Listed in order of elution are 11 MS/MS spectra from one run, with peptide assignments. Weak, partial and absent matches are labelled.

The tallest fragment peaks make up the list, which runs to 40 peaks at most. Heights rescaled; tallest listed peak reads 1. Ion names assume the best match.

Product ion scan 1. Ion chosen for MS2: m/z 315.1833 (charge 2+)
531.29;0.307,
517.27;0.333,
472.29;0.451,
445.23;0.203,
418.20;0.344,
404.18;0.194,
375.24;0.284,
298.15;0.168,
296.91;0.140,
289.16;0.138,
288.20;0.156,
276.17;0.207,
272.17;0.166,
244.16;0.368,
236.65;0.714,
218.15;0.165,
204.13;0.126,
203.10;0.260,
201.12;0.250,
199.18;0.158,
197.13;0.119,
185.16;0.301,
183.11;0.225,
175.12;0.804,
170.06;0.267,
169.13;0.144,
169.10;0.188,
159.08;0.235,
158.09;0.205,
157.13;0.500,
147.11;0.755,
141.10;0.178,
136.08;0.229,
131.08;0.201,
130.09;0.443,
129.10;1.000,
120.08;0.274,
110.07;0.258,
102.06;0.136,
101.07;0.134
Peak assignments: no assignments
Best candidate: no reliable match

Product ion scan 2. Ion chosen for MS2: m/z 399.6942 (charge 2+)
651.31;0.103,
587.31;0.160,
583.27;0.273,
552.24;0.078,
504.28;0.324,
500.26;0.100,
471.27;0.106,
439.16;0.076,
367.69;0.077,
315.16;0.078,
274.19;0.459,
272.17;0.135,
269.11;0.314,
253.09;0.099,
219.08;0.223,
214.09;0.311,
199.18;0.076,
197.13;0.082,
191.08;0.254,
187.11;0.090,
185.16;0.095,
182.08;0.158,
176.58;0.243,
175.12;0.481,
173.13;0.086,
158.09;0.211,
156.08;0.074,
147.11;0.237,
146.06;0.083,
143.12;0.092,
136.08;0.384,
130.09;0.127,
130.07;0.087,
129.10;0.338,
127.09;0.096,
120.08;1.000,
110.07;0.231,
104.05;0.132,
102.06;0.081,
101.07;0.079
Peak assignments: no assignments
Best candidate: unknown

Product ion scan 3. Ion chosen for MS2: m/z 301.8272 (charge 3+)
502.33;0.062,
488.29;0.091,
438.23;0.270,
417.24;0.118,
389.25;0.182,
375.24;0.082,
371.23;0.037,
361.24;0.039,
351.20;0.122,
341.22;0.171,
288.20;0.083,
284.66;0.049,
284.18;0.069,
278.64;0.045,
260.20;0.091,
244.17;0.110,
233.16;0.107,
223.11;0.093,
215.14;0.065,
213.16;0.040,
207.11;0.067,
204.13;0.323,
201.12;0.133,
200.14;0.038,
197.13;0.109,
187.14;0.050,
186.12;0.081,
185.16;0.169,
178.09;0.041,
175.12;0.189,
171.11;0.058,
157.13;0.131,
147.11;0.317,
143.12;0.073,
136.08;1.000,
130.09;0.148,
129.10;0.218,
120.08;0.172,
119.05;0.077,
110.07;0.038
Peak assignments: no assignments
Best candidate: no confident match

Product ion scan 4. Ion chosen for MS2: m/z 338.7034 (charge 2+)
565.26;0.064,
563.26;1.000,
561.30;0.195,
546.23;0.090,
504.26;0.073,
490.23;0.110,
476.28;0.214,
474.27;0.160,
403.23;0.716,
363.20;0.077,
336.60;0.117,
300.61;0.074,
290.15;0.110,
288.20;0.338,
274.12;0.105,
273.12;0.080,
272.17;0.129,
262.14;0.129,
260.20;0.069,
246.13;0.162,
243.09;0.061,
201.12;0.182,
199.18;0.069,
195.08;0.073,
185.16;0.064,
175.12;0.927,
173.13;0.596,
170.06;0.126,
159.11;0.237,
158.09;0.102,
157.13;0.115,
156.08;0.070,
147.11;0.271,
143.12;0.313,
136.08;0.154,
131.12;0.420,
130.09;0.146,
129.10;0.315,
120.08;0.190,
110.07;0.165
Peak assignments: no assignments
Best candidate: no confident match

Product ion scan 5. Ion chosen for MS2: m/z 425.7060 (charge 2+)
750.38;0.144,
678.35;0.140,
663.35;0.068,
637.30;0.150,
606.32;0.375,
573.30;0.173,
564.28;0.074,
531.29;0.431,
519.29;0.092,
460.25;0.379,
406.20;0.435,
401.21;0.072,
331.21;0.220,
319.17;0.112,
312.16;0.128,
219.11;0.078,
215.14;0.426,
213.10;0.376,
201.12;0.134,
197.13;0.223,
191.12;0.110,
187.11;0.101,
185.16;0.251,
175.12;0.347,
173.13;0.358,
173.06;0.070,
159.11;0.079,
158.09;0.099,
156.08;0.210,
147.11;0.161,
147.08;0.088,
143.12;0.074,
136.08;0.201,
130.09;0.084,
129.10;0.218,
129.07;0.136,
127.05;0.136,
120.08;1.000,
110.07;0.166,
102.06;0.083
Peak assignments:
| m/z | ion |
|---|---|
| 175.12 | y1 |
| 331.21 | y3 |
| 460.25 | y4 |
| 531.29 | y5 |
| 678.35 | y6 |
| 173.06 | b2 |
| 158.09 | y1-17 |
| 102.06 | E immonium |
| 120.08 | F immonium |
Best candidate: GDFAEGVR, probability 0.90
Elemental formula: C36H55N11O13

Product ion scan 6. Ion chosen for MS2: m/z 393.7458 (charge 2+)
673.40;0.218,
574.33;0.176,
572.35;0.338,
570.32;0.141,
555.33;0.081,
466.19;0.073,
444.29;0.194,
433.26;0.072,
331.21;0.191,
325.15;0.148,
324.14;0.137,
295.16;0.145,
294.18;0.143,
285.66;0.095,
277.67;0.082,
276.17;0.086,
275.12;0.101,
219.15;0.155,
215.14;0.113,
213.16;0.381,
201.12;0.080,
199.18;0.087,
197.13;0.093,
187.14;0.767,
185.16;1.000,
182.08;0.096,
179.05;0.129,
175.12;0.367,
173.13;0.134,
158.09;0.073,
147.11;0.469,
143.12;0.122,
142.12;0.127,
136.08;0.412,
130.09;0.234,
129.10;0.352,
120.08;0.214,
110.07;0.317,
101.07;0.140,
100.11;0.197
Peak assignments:
| m/z | ion |
|---|---|
| 175.12 | y1 |
| 331.21 | y3 |
| 444.29 | y4 |
| 572.35 | y5 |
| 673.40 | y6 |
| 215.14 | b2 |
| 158.09 | y1-17 |
| 555.33 | y5-17 |
| 197.13 | b2-18 |
| 187.14 | a2 |
| 101.07 | Q immonium |
Best candidate: LTQLGVR, probability 0.90
Elemental formula: C34H63N11O10

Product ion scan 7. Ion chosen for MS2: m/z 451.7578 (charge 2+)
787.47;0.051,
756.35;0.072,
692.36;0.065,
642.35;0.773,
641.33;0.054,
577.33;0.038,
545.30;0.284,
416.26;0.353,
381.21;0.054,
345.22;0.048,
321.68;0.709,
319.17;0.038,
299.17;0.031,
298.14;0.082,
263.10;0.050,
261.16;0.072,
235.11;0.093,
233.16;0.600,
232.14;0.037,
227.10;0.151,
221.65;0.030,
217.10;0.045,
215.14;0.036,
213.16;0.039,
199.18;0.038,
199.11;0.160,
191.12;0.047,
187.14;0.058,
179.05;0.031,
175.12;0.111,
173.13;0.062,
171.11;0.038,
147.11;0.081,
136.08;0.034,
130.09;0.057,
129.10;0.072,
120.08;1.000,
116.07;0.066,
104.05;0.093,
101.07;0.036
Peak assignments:
| m/z | ion |
|---|---|
| 175.12 | y1 |
| 232.14 | y2 |
| 345.22 | y3 |
| 416.26 | y4 |
| 545.30 | y5 |
| 642.35 | y6 |
| 321.68 | y6^2 |
| 261.16 | b2 |
| 233.16 | a2 |
| 171.11 | int(IG) |
| 199.11 | int(PE-28) |
| 227.10 | int(PE) |
| 298.14 | int(PEA) |
| 120.08 | F immonium |
Best candidate: FIPEAIGR, probability 0.95
Elemental formula: C42H67N11O11

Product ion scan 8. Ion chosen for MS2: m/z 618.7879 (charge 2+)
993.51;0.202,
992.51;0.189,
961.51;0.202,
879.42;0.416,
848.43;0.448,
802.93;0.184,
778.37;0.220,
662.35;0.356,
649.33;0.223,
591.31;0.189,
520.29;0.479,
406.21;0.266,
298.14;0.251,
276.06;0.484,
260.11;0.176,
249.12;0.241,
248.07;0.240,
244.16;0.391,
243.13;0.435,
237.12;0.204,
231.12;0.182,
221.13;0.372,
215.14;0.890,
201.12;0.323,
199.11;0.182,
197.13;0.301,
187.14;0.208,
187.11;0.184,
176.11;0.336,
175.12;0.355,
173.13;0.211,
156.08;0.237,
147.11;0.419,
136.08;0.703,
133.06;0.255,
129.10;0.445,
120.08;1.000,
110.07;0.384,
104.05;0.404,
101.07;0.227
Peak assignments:
| m/z | ion |
|---|---|
| 175.12 | y1 |
| 591.31 | y5 |
| 662.35 | y6 |
| 848.43 | y7 |
| 961.51 | y8 |
| 276.06 | b2 |
| 248.07 | a2 |
Best candidate: DC[+57.0215]LWASESLR, probability 0.95
Elemental formula: C52H81N15O18S

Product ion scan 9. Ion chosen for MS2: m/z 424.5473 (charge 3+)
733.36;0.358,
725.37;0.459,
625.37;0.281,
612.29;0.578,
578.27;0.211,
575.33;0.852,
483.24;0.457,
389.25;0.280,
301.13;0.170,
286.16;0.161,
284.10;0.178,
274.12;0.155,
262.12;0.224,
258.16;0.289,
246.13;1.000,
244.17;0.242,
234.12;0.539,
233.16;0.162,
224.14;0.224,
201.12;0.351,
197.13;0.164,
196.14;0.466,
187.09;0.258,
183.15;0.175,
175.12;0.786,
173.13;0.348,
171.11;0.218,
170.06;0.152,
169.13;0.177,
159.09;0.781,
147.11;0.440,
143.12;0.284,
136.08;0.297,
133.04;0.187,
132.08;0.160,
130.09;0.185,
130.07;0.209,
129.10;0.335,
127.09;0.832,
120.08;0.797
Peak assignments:
| m/z | ion |
|---|---|
| 175.12 | y1 |
| 286.16 | b2 |
| 725.37 | b6 |
| 258.16 | a2 |
| 159.09 | W immonium |
Best candidate: WVADRPWEGR, probability 0.30

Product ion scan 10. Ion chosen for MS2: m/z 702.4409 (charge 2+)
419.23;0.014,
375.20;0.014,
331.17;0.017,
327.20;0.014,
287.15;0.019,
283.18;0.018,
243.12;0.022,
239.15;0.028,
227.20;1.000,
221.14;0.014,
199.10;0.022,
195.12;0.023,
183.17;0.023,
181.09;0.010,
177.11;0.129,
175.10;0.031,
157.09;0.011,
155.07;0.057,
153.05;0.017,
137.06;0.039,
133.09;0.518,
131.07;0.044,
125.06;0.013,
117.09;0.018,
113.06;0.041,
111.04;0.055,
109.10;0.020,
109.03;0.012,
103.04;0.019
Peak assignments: no assignments
Best candidate: no confident match

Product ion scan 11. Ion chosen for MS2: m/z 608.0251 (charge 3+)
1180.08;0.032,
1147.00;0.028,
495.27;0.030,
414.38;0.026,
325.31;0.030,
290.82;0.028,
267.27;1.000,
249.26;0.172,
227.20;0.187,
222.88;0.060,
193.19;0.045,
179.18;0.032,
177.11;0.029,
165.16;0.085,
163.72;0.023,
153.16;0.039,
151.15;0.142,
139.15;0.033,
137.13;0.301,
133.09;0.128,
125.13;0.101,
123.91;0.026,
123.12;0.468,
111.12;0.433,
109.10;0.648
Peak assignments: no assignments
Best candidate: not identified

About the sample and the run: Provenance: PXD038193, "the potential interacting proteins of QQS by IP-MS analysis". Organism(s): Arabidopsis thaliana. The study looks for proteins that interact with QQS in Arabidopsis anthers at flower stages 12-15. Anthers from plants overexpressing tagged QQS (35S:QQS-Flag or 35S:QQS-GFP) and from wild type were immunoprecipitated with anti-FLAG or anti-GFP and analysed by MS. Wild type serves as the background control for each tag. Anthers at flower stages 12-15 were collected; proteins were immunoprecipitated via the FLAG or GFP tag and analysed by LC-MS/MS on an LTQ instrument. The sample: material: anthers; time: flower stage 12-15; genotype: wild type; extract: anti-FLAG immunoprecipitation. The protease here was trypsin. Data were collected with HCD fragmentation on LTQ.